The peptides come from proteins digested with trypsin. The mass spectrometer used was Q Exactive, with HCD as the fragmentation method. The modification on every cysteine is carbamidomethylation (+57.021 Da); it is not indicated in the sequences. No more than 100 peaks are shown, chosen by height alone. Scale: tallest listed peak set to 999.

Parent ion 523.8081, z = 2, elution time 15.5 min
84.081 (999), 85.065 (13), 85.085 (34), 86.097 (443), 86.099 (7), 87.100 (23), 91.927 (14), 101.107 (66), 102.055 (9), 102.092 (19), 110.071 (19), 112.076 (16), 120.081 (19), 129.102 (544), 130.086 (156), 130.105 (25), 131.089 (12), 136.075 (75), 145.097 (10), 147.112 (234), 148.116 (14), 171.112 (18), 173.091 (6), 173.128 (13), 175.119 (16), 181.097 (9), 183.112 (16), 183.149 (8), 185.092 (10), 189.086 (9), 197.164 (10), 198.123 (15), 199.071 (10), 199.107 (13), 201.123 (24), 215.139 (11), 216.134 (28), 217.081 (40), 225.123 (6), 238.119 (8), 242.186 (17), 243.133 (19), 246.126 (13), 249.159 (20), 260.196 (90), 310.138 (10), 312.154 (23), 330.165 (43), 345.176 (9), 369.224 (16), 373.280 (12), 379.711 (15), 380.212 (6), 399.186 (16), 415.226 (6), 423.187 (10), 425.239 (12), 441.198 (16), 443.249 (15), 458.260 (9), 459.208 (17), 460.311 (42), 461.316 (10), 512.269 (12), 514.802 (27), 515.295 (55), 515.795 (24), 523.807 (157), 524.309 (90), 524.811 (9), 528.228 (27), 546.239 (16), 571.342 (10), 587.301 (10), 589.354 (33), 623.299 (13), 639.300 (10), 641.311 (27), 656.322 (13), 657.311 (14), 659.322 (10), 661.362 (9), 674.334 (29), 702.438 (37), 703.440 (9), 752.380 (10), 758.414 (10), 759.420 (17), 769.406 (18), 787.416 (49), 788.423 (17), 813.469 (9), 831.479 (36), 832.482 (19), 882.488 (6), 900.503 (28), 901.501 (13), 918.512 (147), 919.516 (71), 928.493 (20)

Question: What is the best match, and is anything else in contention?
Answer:
1. KSEIESLLK 99%

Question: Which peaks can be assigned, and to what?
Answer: 84.081 immonium K-17 | 129.102 y1-18 | 86.097 immonium L/I | 147.112 y1 | 523.807 p^2 | 130.086 y1-17 | 918.512 y8 | 260.196 y2 | 524.309 p^2+i | 919.516 y8+i | 101.107 a1 | 515.295 p-17^2 | 787.416 b7 | 330.165 int SEI | 460.311 y4 | 217.081 int SE | 702.438 y6 | 831.479 y7 | 85.085 immonium K-17+i | 589.354 y5 | 674.334 b6 | 216.134 b2 | 900.503 b8 | 514.802 p-18^2 | 130.105 y1-18+i | 201.123 int SL | 515.795 p-17^2+i | 87.100 immonium L/I+i | 312.154 int SEI-18 | 832.482 y7+i | 243.133 int EI | 769.406 b7-18 | 759.420 a7 | 242.186 y2-18 | 459.208 int SEIE | 788.423 b7+i | 183.112 int SL-18 | 198.123 b2-18 | 443.249 int IESL | 148.116 y1+i | 657.311 b6-17 | 656.322 b6-18 | 173.128 int SL-28 | 901.501 b8+i | 199.107 b2-17 | 373.280 y3 | 131.089 y1-17+i | 215.139 int EI-28 | 587.301 b5 | 461.316 y4+i | 199.071 int SE-18 | 571.342 y5-18 | 524.811 p^2+2i | 345.176 b3 | 458.260 b4 | 813.469 y7-18 | 189.086 int SE-28 | 703.440 y6+i | 102.055 immonium E | 225.123 int EI-18 | 882.488 b8-18

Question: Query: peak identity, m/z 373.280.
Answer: m/z 373.280: y3, the last 3 residues (LLK), charge 1+.

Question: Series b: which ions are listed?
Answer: b2, b3, b4, b5, b6, b7 and b8.